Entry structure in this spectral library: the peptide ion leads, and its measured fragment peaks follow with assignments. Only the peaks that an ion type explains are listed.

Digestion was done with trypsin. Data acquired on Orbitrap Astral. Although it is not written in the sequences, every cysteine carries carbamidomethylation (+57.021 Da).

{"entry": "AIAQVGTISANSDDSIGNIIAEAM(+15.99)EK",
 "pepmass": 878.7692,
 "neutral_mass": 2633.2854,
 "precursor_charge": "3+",
 "m_z": [129.102,147.113,157.133,172.071,185.128,200.103,200.139,201.123,228.134,256.165,258.144,285.155,299.171,313.186,384.223,386.202,412.252,423.189,430.228,455.297,466.265,483.292,494.227,559.270,623.269,623.351,624.336,630.310,641.360,694.307,736.434,743.392,754.447,807.390,920.476,970.518,971.521,1027.539,1034.518,1091.538],
 "h": [9,14,37,18,58,19,18,16,11,27,12,26,17,12,48,10,14,27,19,14,19,49,55,10,37,14,13,33,15,76,27,50,23,100,22,12,13,36,16,65],
 "annotation": ["y1-H2O","y1","a2","internal-GN","b2","internal-AQ","internal-QV-CO","internal-IS","internal-QV","b3","y2-H2O","internal-QVG","internal-AQV","internal-IAQ","b4","internal-QVGT","internal-IAQV","y3","y4-CH4SO","a5","b5-NH3","b5","y4","y5-CH4SO","y5","b7-H2O","b7-NH3","y6-CH4SO","b7","y6","b8-H2O","y7-CH4SO","b8","y7","y8","y9-CH4SO","y9-CH4SO iso1","y10-CH4SO","y9","y10"]}
Reliability: 0.99

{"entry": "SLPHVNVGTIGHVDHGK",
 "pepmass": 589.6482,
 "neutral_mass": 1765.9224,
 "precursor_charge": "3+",
 "m_z": [110.071,129.102,130.086,147.112,173.128,186.124,201.123,204.134,334.186,341.193,346.676,352.161,375.187,431.729,435.233,448.229,456.220,490.591,522.941,523.276,547.300,555.288,604.318,617.320,617.821,657.848,666.853,692.346,705.367,726.377,731.357,735.382,749.367,774.902,775.398,783.908,784.409,862.451,887.474,905.484,1020.522,1233.632],
 "h": [25,12,5,16,85,8,19,14,14,29,10,4,15,8,10,11,10,28,86,100,8,17,6,17,19,10,19,9,7,7,5,18,36,4,9,29,32,10,5,5,13,7],
 "annotation": ["imm. H","y1-H2O","y1-NH3","y1","a2","y2-H2O","b2","y2","internal-PHV","y3","y6 2+","internal-HVD","y7 2+","y8 2+","b4","internal-PHVN","y4","y14 3+","y15 3+","y15 3+ iso1","internal-PHVNV","y5","internal-PHVNVG","y12 2+","y12 2+ iso1","y13-H2O 2+","y13 2+","y6","b14-NH3 2+","y14-H2O 2+","y7-H2O","y14 2+","y7","y15-H2O 2+","y15-NH3 2+","y15 2+","y15 2+ iso1","y8","b9-H2O","b9","y10","y12"]}
Reliability: 0.99

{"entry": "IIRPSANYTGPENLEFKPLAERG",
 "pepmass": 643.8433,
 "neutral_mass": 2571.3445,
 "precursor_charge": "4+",
 "m_z": [112.087,120.081,127.086,136.076,155.081,199.108,199.180,227.102,232.140,284.124,321.681,341.146,357.176,376.724,383.277,398.166,432.220,500.265,580.329,583.272,637.347,638.398,724.446,750.395,752.440,770.451,778.905,779.408,887.513,915.501,917.520,1046.562,1159.646],
 "h": [7,24,11,100,8,9,17,10,8,7,7,7,7,9,15,8,10,10,12,12,15,14,9,27,62,12,24,26,10,10,28,19,11],
 "annotation": ["imm. R-NH3","imm. F","internal-GP-CO","imm. Y","internal-GP","internal-PE-CO","a2","internal-PE","y2","internal-GPE","y6 2+","internal-PEN","internal-ENL","b7 2+","b3","internal-GPEN","y4","b9-NH3 2+","y10 2+","internal-PENLE","y11 2+","b6","a7","y13 2+","b7","y7","y14 2+","y14 2+ iso1","a8","b8","y8","y9","y10"]}
Reliability: 0.99

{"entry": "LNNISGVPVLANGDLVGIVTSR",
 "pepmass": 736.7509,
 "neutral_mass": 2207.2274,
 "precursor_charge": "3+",
 "m_z": [169.133,172.071,175.118,183.113,185.128,197.128,200.139,201.124,228.134,229.093,244.129,262.151,270.181,310.212,342.177,363.198,381.250,400.182,427.266,455.260,462.267,495.292,525.266,575.351,632.372,670.388,681.357,698.383,731.440,844.523,894.505,959.553,1016.573,1130.616,1201.653,1314.737],
 "h": [20,9,16,8,9,17,11,12,22,7,6,13,7,18,22,23,7,8,15,16,27,11,8,15,100,8,22,31,37,17,17,7,16,29,19,10],
 "annotation": ["internal-VP-CO","internal-NG","y1","internal-IS-H2O","internal-LA","internal-VP","a2","internal-IS","b2","internal-NN","internal-SGV","y2","internal-LVG","internal-PVL","b3","y3","internal-PVLA","internal-NGDL","a4","b4","y4","internal-PVLAN","b5-NH3","y5","y6","a7","b7-NH3","b7","y7","y8","b9","y9","y10","y11","y12","y13"]}
Reliability: 0.99

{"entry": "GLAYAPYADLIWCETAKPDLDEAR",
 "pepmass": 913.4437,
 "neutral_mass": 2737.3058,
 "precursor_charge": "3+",
 "m_z": [136.076,143.118,171.113,175.118,242.149,246.156,300.155,332.160,375.198,377.218,405.213,447.187,458.239,560.272,603.308,673.358,795.865,796.364,815.389,852.408,943.484,1001.980,1132.038,1167.558,1404.640,1590.721],
 "h": [54,55,100,11,62,16,17,18,14,20,15,34,10,24,17,13,15,25,59,11,14,19,56,16,25,22],
 "annotation": ["imm. Y","a2","b2","y1","b3","y2","internal-ADL","internal-YAP","y3","a4","b4","internal-PYAD","b5-H2O","internal-PYADL","y5","internal-PYADLI","y13 2+","y13 2+ iso1","y7","y14 2+","y8","y17 2+","y19 2+","y20 2+","y12","y13"]}
Reliability: 0.99